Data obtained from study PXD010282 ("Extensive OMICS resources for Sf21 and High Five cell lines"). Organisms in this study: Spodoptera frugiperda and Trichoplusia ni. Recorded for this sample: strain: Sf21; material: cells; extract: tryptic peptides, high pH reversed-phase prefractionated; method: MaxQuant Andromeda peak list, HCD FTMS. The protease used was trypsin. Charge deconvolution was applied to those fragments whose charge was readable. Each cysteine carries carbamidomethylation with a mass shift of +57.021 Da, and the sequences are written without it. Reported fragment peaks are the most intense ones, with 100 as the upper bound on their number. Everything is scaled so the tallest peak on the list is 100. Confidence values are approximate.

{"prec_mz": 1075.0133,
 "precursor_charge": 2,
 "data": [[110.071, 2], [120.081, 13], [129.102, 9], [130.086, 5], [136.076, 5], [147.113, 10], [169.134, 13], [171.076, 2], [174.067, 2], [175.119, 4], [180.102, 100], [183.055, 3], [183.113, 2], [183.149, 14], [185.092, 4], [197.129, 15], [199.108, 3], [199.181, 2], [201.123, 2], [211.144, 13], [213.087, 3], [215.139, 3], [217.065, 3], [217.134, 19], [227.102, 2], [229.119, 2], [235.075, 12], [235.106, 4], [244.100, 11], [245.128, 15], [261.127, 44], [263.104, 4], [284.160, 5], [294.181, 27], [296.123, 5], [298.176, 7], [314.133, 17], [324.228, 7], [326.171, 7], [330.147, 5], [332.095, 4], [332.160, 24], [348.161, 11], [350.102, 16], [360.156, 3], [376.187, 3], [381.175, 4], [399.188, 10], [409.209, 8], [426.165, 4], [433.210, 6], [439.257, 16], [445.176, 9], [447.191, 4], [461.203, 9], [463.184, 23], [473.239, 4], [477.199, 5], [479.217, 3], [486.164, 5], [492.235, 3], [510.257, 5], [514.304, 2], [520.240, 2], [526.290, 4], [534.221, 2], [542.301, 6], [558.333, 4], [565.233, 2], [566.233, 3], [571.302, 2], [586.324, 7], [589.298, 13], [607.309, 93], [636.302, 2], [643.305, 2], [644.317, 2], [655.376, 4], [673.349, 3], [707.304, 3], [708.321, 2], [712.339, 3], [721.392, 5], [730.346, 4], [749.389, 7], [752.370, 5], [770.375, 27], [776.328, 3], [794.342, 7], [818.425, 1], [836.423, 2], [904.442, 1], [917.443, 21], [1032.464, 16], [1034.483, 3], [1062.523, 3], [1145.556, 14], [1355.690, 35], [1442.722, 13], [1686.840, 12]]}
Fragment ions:
120.081: imm F
129.102: y1-H2O
130.086: y1-NH3
136.076: imm Y
147.113: y1
183.149: int(PI-CO)
185.092: int(SP)
197.129: b2-CH4SO
199.108: int(PT)
201.123: int(ID-CO)
211.144: int(PI)
213.087: int(DP)
217.065: int(M[Oxidation]S-H2O)
217.134: int(PF-CO)
229.119: int(ID)
235.075: int(M[Oxidation]S)
235.106: int(FS)
245.128: int(PF)
261.127: b2
263.104: int(DF)
284.160: b3-CH4SO
294.181: y2
296.123: int(PTD-H2O)
298.176: int(SPI)
314.133: int(PTD)
324.228: int(PII)
330.147: b3-H2O
332.160: int(PFS)
348.161: b3
350.102: int(M[Oxidation]SD)
360.156: int(DPF)
376.187: int(IDF)
399.188: b4-CH4SO
409.209: y3
426.165: int(DFY)
439.257: int(PIID)
445.176: b4-H2O
447.191: int(SDPF)
461.203: int(PTDF)
463.184: b4
477.199: int(YPTD)
510.257: y4
542.301: int(PFSPI)
586.324: int(PIIDF)
589.298: y5-H2O
607.309: y5
643.305: b6-CH4SO
707.304: b6
730.346: b7-CH4SO
749.389: int(PIIDFY)
770.375: y6
776.328: b7-H2O
794.342: b7
917.443: y7
1032.464: y8
1145.556: y9
1355.690: y11
1442.722: y12
1686.840: y14
First choice: LM[Oxidation]SDPFSPIIDFYPTDFK, high, 99%
Precursor error: -0.2 ppm
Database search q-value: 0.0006